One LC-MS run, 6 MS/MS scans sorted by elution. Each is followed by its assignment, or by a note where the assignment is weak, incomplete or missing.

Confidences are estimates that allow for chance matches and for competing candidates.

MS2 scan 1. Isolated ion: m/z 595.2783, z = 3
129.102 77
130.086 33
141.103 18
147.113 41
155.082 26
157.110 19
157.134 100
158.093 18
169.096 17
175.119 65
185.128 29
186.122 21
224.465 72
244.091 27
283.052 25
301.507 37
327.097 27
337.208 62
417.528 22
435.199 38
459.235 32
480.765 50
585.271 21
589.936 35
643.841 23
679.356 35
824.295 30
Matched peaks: {"157.110": "y1-H2O", "158.093": "y1-NH3", "175.119": "y1", "337.208": "y6^2+", "435.199": "b3", "480.765": "y9^2+", "824.295": "b6"}
Putative peptide: RYDC(cam)NDATDRATGLR (prob. 0.90)
PTMs: carbamidomethylation on C4
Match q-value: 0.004

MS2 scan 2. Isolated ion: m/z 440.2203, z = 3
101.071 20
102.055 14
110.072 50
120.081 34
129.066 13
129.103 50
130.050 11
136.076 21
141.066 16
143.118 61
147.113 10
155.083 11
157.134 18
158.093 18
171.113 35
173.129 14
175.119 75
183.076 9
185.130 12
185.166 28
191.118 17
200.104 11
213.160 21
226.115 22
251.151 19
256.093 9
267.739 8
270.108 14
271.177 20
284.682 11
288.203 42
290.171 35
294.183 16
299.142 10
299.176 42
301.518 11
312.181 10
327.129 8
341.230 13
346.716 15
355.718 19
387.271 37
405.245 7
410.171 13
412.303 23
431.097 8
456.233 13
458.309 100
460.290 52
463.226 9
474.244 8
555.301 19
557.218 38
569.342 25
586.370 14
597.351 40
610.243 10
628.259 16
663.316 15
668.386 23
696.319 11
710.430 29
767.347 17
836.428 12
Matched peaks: -
Putative peptide: no confident match

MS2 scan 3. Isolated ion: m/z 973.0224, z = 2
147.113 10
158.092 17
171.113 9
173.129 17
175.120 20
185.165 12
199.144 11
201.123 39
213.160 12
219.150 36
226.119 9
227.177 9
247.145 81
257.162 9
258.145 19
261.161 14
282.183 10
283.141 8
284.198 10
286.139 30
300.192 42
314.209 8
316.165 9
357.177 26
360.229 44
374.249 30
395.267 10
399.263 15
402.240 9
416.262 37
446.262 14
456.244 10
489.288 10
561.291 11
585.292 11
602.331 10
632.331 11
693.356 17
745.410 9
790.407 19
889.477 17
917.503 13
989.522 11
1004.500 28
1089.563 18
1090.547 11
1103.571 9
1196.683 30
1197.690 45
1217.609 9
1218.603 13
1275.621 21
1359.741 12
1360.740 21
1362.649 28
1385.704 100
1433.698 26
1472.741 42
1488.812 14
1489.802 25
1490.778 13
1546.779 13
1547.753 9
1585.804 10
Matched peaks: {"158.092": "y1-NH3", "173.129": "a2", "175.120": "y1", "201.123": "b2", "282.183": "b3-H2O", "284.198": "int(VLA)", "300.192": "b3", "399.263": "b4", "416.262": "y4", "632.331": "y6", "745.410": "y7", "917.503": "y9", "1089.563": "y11", "1218.603": "y12", "1275.621": "y13", "1362.649": "y14", "1433.698": "y15", "1546.779": "y16"}
Putative peptide: TVVVLASGEGDTALTDGLAR (prob. 0.99)
PTMs: none
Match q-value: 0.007
Probable co-eluting peptide: GDLAVEYPLERVPMVQK, 2+, precursor 972.52. Ions: y1 147.113, b3 286.139, b4 357.177, b5 456.244, b6 585.292, y5 602.331, y10 1196.683, y11 1359.741

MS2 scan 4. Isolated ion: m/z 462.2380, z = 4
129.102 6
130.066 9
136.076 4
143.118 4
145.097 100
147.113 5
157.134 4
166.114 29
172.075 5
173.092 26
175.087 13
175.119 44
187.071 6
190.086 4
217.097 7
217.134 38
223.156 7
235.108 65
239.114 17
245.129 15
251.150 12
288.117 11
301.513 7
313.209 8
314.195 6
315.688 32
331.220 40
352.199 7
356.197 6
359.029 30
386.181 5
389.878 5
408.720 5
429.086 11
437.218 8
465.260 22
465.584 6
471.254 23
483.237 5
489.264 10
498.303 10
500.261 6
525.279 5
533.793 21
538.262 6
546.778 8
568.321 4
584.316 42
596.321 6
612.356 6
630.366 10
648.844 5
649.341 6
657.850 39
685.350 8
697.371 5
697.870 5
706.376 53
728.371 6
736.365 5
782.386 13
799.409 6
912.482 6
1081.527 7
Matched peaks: -
Putative peptide: none found

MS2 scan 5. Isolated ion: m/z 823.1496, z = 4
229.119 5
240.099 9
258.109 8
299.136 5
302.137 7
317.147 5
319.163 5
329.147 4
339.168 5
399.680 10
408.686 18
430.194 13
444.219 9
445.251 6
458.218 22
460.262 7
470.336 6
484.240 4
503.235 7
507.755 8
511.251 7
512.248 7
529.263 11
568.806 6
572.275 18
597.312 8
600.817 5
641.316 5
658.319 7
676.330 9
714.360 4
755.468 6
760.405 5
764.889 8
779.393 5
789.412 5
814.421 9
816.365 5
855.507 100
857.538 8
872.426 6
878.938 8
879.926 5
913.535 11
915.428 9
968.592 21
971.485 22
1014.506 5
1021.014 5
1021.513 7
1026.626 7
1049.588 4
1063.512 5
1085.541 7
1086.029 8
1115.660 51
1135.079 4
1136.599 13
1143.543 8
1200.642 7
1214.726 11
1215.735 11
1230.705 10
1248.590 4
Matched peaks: -
Putative peptide: none found
Several fragments fit a peptide of similar m/z: TNTVGFIGGVETPLIK, 2+, precursor 823.46. Ions: b3 317.147, y4 470.336, y9 913.535, y10 1026.626, y12 1230.705

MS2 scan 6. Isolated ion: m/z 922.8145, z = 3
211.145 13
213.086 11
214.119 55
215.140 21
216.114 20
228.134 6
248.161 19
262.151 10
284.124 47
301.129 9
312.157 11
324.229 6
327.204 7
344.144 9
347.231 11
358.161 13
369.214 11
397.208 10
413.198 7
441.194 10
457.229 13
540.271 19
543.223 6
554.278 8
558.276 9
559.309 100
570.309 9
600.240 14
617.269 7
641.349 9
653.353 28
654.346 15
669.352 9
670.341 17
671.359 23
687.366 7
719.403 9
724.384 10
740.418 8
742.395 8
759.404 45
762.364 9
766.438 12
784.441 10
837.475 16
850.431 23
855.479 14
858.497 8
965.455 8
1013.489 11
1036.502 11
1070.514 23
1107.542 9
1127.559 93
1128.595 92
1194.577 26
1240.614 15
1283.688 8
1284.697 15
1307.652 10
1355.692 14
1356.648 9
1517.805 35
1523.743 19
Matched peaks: -
Putative peptide: no confident match
Several fragments fit a peptide of similar m/z: VNIPLLSAAMDKVTESR, 2+, precursor 922.51. Ions: b2 214.119, y2 262.151, b3 327.204, y6 719.403, y9 1036.502, y10 1107.542, y11 1194.577, y14 1517.805

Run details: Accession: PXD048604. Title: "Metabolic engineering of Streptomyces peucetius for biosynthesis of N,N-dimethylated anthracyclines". The sample was obtained from Streptomyces peucetius subsp. caesius. Proteins were digested with trypsin. Acquisition details: instrument Q Exactive HF, fragmentation HCD.